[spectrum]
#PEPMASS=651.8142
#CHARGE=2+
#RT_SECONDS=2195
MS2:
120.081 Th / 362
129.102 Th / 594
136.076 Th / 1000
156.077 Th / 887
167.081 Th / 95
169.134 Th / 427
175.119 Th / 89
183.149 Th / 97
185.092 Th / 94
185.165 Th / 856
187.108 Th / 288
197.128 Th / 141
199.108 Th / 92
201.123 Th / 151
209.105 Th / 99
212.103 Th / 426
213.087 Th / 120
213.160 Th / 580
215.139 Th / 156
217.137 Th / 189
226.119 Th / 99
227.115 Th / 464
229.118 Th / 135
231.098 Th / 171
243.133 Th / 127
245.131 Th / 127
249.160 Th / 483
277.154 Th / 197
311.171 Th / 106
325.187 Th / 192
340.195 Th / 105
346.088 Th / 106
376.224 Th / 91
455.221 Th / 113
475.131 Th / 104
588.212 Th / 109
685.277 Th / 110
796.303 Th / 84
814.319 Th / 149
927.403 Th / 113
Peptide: VLYLEDDDIAH
Estimated confidence: almost certain, 99%
Modifications: none | Calculated monoisotopic mass: 1301.6139 Da | Mass error: -0.1 ppm | Termini: one end was not made by the enzyme
Peak assignments: {"y1": 156.077, "y2": 227.115, "y3": 340.195, "y4": 455.221, "y6": 685.277, "y7": 814.319, "y8": 927.403, "b2": 213.160, "b3": 376.224, "y7-H2O": 796.303, "a2": 185.165, "int DI-CO": 201.123, "int LE-CO": 215.139, "int DI": 229.118, "int LE": 243.133, "int LY-CO": 249.160, "int LY": 277.154, "int DDD": 346.088, "int EDDD": 475.131, "immonium Y": 136.076}

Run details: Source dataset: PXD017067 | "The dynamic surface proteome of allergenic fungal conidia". Sample details: organism: Alternaria alternata; material: resting conidia. Enzyme used for proteolysis: trypsin. Run on Q Exactive.